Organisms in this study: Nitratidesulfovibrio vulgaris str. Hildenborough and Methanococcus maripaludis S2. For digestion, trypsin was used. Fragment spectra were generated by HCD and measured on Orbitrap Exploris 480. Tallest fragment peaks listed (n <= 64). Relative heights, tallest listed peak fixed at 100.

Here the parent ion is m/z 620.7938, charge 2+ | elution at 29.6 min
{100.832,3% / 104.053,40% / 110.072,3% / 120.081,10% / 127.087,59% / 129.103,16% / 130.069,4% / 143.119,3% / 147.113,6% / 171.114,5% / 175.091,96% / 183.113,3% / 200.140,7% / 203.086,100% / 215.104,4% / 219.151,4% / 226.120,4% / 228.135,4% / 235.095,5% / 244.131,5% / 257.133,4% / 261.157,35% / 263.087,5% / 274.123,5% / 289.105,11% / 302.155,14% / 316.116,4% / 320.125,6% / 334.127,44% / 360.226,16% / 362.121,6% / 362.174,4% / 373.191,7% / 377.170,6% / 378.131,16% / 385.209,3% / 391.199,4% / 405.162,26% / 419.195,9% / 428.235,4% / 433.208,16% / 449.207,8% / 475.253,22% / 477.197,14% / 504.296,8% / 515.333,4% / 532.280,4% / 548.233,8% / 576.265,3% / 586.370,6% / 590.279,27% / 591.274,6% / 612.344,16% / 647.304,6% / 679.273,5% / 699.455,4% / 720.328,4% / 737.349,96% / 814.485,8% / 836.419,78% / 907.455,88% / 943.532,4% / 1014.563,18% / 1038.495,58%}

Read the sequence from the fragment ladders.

Taking the precursor at m/z 620.7938 with its charge of 2+, we get a neutral mass of 1239.573 Da.

We read the y series from the C-terminus, starting from water plus a proton (19.018):
y1 147.113: +128.095 = K
y2 261.157: +114.044 = N
y3 360.226: +99.069 = V
y4 475.253: +115.027 = D
y5 590.279: +115.026 = D
y6 737.349: +147.070 = F
y7 836.419: +99.070 = V
y8 907.455: +71.036 = A
y9 1038.495: +131.040 = M
Beyond the last y ion, up to the whole peptide (MH+): 202.09 = a gap that may be A + M, or C + V, or T + T (this step gives no order)

b fragments, read from the N-terminus, starting with one proton (1.007):
b2 203.086: +202.079 = a gap that may be A + M, or C + V, or D + S, or T + T (this step gives no order)
b3 334.127: +131.041 = M
b4 405.162: +71.035 = A

The steps fix {202.079}MAVFDDVNK, where a mass stands for residues that they leave open.

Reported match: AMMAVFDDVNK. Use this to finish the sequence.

- AM: calculated 202.078, observed 202.079
Total: 1239.563 Da calculated, 1239.573 Da from the precursor.

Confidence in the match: 99%
Ion assignments: 147.113 is y1 +K | 261.157 is y2 +N | 360.226 is y3 +V | 475.253 is y4 +D | 590.279 is y5 +D | 737.349 is y6 +F | 836.419 is y7 +V | 907.455 is y8 +A | 1038.495 is y9 +M | 203.086 is b2 +AM | 334.127 is b3 +M | 405.162 is b4 +A | 129.103 is y1-H2O | 244.131 is y2-NH3 | 720.328 is y6-NH3 | 576.265 is y10-H2O^2+ | 316.116 is b3-H2O | 175.091 is a2 | 377.170 is a4 | 143.119 is int AV-CO | 171.114 is int AV | 215.104 is int DV | 235.095 is int MM-CO | 263.087 is int MM | 302.155 is int MAV | 362.174 is int VFD | 378.131 is int FDD | 433.208 is int AVFD | 477.197 is int VFDD | 104.053 is imm. M | 120.081 is imm. F